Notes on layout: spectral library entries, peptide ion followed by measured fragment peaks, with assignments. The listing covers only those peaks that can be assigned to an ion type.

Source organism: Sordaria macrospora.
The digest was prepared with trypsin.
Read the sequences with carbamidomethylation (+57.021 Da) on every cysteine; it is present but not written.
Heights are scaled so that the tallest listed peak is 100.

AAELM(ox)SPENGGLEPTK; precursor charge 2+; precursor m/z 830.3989
```text
* 115.086=8 "a2"
* 129.103=5 "y1-H2O"
* 143.082=25 "b2"
* 147.113=7 "y1"
* 235.074=5 "internal M(ox)S"
* 261.126=9 "internal LM(ox)"
* 272.125=39 "b3"
* 345.213=39 "y3"
* 372.159=9 "internal ELM(ox)-H2O"
* 385.208=15 "b4"
* 390.170=5 "internal ELM(ox)"
* 456.246=8 "y4-H2O"
* 468.248=5 "b5-CH4SO"
* 474.255=8 "y4"
* 532.244=7 "b5"
* 629.287=6 "y12-H2O^2+"
* 644.363=5 "y6"
* 701.386=13 "y7"
* 798.399=7 "y8-NH3"
* 815.425=14 "y8"
* 944.474=6 "y9"
* 1024.494=6 "y10-NH3"
* 1041.520=100 "y10"
* 1110.536=11 "y11-H2O"
* 1111.525=5 "y11-NH3"
* 1128.552=92 "y11"
* 1211.590=17 "y12-CH4SO"
* 1257.566=5 "y12-H2O"
* 1275.586=36 "y12"
* 1388.669=5 "y13"
```
Assignment confidence: very high

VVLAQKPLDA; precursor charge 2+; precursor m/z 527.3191
```text
* 84.045=3 "immonium Q-NH3"
* 84.081=4 "immonium K-NH3"
* 86.097=29 "immonium L/I"
* 90.055=3 "y1"
* 101.071=14 "immonium Q"
* 157.133=12 "internal LA-CO"
* 171.149=100 "a2"
* 185.128=13 "internal LA"
* 185.165=5 "internal VL-CO"
* 199.144=63 "b2"
* 200.102=10 "internal AQ"
* 205.081=7 "y2"
* 211.143=7 "internal PL"
* 213.159=4 "internal VL"
* 257.159=10 "internal QK"
* 312.227=8 "b3"
* 313.187=17 "internal LAQ"
* 326.169=3 "internal PLD"
* 328.197=6 "internal AQK"
* 415.219=26 "y4"
* 441.284=5 "internal LAQK"
* 454.264=4 "internal KPLD"
* 543.315=17 "y5"
* 653.360=10 "y6-H2O"
* 654.349=7 "y6-NH3"
* 671.372=9 "y6"
* 742.409=21 "y7"
* 855.493=23 "y8"
```
Assignment confidence: very high